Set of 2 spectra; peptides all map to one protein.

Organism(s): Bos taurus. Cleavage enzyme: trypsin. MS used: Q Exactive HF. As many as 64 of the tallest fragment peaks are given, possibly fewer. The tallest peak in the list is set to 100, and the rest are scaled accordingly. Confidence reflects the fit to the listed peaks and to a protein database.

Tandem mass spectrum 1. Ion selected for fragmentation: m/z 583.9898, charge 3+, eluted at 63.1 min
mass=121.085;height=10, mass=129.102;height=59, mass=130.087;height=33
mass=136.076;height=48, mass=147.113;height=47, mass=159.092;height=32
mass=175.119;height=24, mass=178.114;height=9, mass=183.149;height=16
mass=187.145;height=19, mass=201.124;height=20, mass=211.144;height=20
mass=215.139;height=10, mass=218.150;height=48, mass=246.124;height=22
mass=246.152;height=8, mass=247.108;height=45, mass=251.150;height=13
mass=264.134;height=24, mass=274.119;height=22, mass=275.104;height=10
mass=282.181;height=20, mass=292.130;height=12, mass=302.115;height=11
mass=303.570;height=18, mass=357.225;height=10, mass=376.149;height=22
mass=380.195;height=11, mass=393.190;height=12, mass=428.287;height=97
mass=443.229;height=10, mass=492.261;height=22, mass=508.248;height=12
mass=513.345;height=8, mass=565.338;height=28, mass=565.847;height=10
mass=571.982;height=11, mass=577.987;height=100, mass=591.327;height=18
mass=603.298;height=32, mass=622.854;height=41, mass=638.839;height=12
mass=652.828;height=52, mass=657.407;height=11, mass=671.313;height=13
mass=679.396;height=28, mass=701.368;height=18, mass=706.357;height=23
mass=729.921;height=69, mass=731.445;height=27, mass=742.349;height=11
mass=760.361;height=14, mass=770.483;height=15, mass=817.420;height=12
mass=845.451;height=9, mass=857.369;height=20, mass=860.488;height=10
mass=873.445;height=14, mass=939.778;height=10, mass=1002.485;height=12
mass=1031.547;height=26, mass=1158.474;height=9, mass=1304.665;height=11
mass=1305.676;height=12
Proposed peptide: QYTLDRIQ(deam)FGVPLAK (99%)
Fragment annotation: 577.987: p-H2O 3+ | 428.287: y(4) | 729.921: y(13) 2+ | 129.102: y(1)-H2O | 218.150: y(2) | 136.076: imm(Y) | 147.113: y(1) | 622.854: y(11) 2+ | 130.087: y(1)-NH3 | 603.298: b(10)-H2O 2+ | 679.396: y(12) 2+ | 565.338: y(10) 2+ | 731.445: y(7) | 264.134: a(2) | 274.119: b(2)-H2O | 376.149: b(3)-NH3 | 201.124: y(2)-NH3 | 282.181: int PLA | 211.144: int PL | 187.145: int TL-CO | 701.368: b(12)-H2O 2+ | 183.149: int PL-CO | 760.361: b(6)-NH3 | 873.445: b(7)-NH3 | 1002.485: b(8)-NH3 | 1305.676: b(11)-H2O M+1 | 292.130: b(2) | 380.195: b(6)-H2O 2+ | 1304.665: b(11)-H2O | 215.139: int TL | 860.488: y(8) | 275.104: b(2)-NH3

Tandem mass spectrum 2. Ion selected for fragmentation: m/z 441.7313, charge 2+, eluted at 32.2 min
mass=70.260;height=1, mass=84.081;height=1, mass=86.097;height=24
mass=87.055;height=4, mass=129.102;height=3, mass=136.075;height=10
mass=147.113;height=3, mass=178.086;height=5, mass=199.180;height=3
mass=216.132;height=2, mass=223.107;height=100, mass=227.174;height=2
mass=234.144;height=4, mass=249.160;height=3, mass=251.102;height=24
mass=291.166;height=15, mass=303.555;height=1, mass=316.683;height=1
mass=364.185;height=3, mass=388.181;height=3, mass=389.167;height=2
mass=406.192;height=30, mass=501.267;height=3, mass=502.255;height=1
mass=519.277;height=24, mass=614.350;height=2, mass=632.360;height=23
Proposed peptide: SYILS(fo)GSK (90%)
Fragment annotation: 223.107: a(2) | 406.192: y(4) | 86.097: imm(L/I) | 251.102: b(2) | 519.277: y(5) | 632.360: y(6) | 291.166: y(3) | 136.075: imm(Y) | 234.144: y(2) | 501.267: y(5)-H2O | 129.102: y(1)-H2O | 388.181: y(4)-H2O | 199.180: int IL-CO | 364.185: b(3) | 147.113: y(1) | 614.350: y(6)-H2O | 227.174: int IL | 389.167: y(4)-NH3 | 216.132: y(2)-H2O | 84.081: imm(K-NH3) | 316.683: y(6) 2+ | 502.255: y(5)-NH3

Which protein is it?
Glutaryl-CoA dehydrogenase, mitochondrial (GCDH, Q2KHZ9).

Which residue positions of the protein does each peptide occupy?
SYILSGSK (203-210), QYTLDRIQFGVPLAK (314-328).

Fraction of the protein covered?
Coverage 5% (23/438 residues).